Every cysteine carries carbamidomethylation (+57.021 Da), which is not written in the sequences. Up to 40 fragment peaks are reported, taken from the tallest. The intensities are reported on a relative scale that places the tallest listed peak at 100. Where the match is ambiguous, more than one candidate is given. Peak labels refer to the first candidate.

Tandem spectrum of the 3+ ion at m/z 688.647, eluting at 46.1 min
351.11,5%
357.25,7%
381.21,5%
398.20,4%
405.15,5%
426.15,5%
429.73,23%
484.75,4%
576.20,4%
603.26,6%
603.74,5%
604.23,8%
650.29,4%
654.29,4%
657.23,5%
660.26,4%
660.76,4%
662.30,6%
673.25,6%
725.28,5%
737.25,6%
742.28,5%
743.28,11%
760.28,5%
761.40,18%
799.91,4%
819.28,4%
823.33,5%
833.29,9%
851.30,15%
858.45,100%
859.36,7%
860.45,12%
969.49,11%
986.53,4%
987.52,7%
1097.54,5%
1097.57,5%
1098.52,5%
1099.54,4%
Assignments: no ion series assigned
Top candidate: unidentified
Observed mass: 2062.919 Da

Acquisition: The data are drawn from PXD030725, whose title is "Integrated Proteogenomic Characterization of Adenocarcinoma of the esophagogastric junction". The biological source of the sample is Homo sapiens. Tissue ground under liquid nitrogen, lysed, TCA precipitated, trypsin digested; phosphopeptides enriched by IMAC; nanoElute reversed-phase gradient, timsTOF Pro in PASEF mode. Protease used: trypsin.